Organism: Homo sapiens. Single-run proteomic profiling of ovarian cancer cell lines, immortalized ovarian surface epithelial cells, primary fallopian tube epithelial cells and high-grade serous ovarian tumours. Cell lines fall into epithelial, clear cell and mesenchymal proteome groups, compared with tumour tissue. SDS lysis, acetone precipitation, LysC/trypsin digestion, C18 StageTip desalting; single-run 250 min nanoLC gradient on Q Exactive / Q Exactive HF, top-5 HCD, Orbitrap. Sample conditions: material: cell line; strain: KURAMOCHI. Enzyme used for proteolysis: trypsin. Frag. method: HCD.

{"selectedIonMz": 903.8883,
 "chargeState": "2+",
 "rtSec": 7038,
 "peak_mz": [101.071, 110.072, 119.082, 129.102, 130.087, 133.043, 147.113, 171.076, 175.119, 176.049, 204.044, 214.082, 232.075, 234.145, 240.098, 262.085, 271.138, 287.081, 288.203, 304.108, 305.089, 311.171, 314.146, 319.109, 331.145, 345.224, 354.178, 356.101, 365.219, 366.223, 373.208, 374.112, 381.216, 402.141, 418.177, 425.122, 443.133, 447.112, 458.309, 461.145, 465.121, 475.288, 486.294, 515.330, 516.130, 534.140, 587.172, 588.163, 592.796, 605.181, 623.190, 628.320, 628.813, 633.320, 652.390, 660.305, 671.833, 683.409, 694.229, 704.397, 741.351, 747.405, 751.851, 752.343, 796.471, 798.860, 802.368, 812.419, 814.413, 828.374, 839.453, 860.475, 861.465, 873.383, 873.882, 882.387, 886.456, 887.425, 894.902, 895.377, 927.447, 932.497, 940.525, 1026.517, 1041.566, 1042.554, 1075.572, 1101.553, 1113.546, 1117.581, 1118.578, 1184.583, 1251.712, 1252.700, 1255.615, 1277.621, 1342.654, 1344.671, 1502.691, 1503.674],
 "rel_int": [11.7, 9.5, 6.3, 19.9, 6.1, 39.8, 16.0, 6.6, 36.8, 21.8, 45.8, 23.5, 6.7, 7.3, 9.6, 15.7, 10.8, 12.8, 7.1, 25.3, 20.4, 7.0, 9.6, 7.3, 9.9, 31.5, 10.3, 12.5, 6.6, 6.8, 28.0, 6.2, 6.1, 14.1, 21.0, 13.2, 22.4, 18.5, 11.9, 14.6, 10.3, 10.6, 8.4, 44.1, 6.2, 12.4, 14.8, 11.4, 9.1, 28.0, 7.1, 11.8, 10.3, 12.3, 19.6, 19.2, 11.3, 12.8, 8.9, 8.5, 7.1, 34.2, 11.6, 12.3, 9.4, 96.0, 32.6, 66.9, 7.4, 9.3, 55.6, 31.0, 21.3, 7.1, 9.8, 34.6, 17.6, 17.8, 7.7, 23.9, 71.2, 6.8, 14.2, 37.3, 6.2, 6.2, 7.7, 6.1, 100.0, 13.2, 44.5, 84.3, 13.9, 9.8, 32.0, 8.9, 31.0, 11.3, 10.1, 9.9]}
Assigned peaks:
m/z 175.119: y1
m/z 288.203: y2
m/z 345.224: y3
m/z 458.309: y4
m/z 515.330: y5
m/z 652.390: y6
m/z 812.419: y7
m/z 927.447: y8
m/z 1026.517: y9
m/z 1113.546: y10
m/z 1184.583: y11
m/z 592.796: y11++
m/z 1255.615: y12
m/z 628.320: y12++
m/z 1342.654: y13
m/z 671.833: y13++
m/z 1502.691: y14
m/z 751.851: y14++
m/z 802.368: y15++
m/z 204.044: b1
m/z 305.089: b2
m/z 465.121: b3
m/z 623.190: b5
m/z 694.229: b6
m/z 287.081: b2-H2O
m/z 447.112: b3-H2O
m/z 534.140: b4-H2O
m/z 605.181: b5-H2O
m/z 176.049: a1
m/z 895.377: precursor-NH3++
m/z 262.085: TC(+57.02) internal
m/z 319.109: C(+57.02)SA internal
m/z 110.072: Imm-H
m/z 133.043: Imm-C(cam)
Likeliest peptide: (+43.01)-C(+57.02)TC(+57.02)SAASVDC(+57.02)HGLGLR (0.99)
Modified residues: carbamylation on the N-terminus, carbamidomethylation on C1, carbamidomethylation on C3 and carbamidomethylation on C10
Calculated mass: 1805.7607 Da
Precursor error: +0.7 ppm
Protein: Slit homolog 3 protein (SLIT3, O75094)
Protein positions: 38-53
Observed mass: 1805.762 Da
Residues the ladder does not order: none